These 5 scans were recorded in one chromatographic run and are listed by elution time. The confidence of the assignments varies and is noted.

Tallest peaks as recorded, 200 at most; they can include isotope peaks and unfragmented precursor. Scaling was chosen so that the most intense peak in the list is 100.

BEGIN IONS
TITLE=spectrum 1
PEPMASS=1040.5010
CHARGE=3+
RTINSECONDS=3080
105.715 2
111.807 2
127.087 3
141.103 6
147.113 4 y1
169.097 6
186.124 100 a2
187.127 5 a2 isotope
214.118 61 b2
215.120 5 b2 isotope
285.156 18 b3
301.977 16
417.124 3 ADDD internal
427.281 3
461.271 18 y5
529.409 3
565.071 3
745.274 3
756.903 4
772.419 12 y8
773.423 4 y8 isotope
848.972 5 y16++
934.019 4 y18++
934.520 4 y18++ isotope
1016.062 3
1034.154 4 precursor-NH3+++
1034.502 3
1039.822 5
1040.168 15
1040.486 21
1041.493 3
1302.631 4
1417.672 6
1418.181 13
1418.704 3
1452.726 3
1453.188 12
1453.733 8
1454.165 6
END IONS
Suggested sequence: NVADDDDDEVYGLGKPQKEEKPVDAATAK picked at isotope +2
ID confidence: 60%
Lower-ranked matches: NVADDDDDEVYGLGKPQ(deam)KEEKPVDAATAK picked at isotope +1 (25%)
Measured neutral mass: 3118.481 Da (M+2 peak)

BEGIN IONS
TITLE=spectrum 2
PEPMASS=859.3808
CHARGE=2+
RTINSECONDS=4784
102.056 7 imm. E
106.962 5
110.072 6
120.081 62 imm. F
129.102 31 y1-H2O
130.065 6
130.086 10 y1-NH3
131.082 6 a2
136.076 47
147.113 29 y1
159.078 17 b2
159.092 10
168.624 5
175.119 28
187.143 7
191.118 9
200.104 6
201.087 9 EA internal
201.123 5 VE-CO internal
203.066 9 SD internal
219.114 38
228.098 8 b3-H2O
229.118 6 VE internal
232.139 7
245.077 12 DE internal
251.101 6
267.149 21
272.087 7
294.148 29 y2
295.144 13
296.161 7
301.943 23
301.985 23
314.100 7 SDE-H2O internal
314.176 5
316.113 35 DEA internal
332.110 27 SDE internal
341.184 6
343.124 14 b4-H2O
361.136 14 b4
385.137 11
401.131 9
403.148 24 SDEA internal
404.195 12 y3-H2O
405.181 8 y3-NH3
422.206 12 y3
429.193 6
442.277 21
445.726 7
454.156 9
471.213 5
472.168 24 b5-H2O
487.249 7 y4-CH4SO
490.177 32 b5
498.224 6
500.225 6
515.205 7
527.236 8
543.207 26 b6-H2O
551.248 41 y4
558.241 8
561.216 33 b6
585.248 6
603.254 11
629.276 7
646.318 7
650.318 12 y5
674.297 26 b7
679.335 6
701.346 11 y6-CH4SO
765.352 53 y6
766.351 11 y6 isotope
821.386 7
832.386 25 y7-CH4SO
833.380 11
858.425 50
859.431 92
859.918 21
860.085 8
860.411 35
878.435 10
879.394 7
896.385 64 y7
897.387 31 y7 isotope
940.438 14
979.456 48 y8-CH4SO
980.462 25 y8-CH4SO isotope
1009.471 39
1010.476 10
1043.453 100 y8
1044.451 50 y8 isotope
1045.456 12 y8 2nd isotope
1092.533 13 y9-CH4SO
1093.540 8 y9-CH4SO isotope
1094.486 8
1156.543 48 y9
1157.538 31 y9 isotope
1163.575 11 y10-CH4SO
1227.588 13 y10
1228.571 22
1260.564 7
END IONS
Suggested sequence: ASSDEALFMDVEQM(ox)K picked at isotope +1
ID confidence: 99%
Measured neutral mass: 1716.747 Da (M+1 peak)

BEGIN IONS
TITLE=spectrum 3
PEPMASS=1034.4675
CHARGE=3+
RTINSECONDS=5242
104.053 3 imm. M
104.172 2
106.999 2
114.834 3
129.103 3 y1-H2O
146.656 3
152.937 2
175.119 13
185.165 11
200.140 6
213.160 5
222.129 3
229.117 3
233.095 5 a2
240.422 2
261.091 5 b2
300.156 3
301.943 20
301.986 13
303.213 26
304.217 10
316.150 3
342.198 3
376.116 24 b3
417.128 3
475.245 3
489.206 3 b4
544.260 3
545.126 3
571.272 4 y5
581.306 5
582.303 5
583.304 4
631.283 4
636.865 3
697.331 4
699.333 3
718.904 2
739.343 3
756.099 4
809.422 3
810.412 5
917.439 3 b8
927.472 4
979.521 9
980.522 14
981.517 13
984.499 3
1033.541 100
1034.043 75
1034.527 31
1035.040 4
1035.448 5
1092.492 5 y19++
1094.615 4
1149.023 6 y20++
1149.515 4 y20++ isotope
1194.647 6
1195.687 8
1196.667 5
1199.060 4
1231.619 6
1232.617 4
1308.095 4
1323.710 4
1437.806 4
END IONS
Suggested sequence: MEDLSEVITSAEFHPTHC(cam)NM(ox)LAYSSSK picked at isotope +1
ID confidence: 60%
Measured neutral mass: 3100.381 Da (M+1 peak)

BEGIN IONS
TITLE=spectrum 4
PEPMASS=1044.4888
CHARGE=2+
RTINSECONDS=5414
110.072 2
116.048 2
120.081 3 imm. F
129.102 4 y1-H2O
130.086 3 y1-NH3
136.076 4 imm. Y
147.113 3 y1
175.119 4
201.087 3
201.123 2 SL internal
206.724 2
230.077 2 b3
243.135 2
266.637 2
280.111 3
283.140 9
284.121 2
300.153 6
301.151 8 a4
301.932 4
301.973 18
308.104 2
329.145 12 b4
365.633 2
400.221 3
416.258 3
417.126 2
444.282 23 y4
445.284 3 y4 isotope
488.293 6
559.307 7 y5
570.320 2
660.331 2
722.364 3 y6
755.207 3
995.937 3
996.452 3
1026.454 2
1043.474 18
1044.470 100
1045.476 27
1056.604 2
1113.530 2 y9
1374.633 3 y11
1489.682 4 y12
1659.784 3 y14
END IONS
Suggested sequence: GDGVVGLDNFNNYYDPSLK picked at isotope +1
ID confidence: 99%
Species: Arabidopsis thaliana
Measured neutral mass: 2086.963 Da (M+1 peak)

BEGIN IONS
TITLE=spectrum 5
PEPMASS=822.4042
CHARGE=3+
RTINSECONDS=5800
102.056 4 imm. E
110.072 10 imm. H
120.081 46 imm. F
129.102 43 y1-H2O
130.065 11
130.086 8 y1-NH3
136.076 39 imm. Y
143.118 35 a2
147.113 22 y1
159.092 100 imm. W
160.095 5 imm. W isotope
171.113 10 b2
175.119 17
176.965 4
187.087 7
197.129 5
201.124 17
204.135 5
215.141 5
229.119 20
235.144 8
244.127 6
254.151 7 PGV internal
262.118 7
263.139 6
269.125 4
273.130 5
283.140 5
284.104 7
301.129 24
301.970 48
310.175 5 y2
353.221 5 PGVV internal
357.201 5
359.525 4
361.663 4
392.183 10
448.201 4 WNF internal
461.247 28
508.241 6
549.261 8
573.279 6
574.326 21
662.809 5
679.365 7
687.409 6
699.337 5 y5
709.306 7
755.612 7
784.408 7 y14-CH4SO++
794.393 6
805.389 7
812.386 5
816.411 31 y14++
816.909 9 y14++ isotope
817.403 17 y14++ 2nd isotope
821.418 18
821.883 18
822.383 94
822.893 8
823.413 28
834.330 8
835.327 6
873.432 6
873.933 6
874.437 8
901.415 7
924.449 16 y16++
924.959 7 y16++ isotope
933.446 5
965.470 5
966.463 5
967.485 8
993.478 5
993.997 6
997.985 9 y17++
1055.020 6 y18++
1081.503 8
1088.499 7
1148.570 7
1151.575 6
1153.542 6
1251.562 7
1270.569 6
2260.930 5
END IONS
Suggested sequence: GIWNFTN(deam)PGVVSHNEILEM(ox)YK
ID confidence: 50%
Lower-ranked matches: GIWNFTNPGVVSHNEILEM(ox)YK picked at isotope +1 (20%)
Measured neutral mass: 2464.191 Da

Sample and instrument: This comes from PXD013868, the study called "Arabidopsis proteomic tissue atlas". Origin (species): Arabidopsis thaliana. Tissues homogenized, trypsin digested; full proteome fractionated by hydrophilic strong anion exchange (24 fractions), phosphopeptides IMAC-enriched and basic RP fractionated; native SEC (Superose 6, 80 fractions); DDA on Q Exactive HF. Proteins were cut into peptides with trypsin. The mass spectrometer used was Q Exactive HF, with HCD as the fragmentation method.